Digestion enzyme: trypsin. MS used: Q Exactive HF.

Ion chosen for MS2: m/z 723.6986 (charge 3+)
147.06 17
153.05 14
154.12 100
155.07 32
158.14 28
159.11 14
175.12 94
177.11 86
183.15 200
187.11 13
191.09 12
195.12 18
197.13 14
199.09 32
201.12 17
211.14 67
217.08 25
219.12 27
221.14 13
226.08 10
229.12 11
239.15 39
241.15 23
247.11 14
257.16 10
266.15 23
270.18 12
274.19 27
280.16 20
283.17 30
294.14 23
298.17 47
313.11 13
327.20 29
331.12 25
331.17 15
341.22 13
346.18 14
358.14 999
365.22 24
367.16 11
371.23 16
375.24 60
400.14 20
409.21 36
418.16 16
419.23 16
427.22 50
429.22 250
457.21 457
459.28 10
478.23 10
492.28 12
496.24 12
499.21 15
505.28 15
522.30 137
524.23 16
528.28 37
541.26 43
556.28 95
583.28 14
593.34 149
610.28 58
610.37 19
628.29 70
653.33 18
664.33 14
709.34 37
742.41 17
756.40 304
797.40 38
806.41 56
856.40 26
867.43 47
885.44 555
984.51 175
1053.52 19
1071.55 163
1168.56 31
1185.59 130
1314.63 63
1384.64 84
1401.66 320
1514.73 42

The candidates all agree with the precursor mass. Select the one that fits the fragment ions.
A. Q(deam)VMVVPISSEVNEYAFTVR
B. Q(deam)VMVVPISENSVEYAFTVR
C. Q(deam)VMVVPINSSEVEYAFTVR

The peptide is Q(deam)VMVVPISENSVEYAFTVR (B).

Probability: 95%
Fragment ions:
| m/z | ion |
|---|---|
| 159.11 | int(SV-CO) |
| 175.12 | y1 |
| 183.15 | int(PI-CO) |
| 187.11 | int(SV) |
| 197.13 | int(VP) |
| 201.12 | a2 |
| 211.14 | int(PI) |
| 217.08 | int(SE) |
| 229.12 | b2 |
| 257.16 | y2-NH3 |
| 274.19 | y2 |
| 280.16 | int(PIS-H2O) |
| 298.17 | int(PIS) |
| 313.11 | int(SEN-H2O) |
| 331.12 | int(SEN) |
| 375.24 | y3 |
| 418.16 | int(SENS) |
| 419.23 | int(AFTV) |
| 427.22 | int(PISE) |
| 505.28 | y4-NH3 |
| 522.30 | y4 |
| 541.26 | int(PISEN) |
| 593.34 | y5 |
| 628.29 | int(PISENS) |
| 756.40 | y6 |
| 797.40 | y14-H2O^2+ |
| 806.41 | y14^2+ |
| 867.43 | y7-H2O |
| 885.44 | y7 |
| 984.51 | b9 |
| 1053.52 | y9-H2O |
| 1071.55 | y9 |
| 1168.56 | b11-NH3 |
| 1185.59 | b11 |
| 1314.63 | y11 |
| 1384.64 | y12-NH3 |
| 1401.66 | y12 |
| 1514.73 | y13 |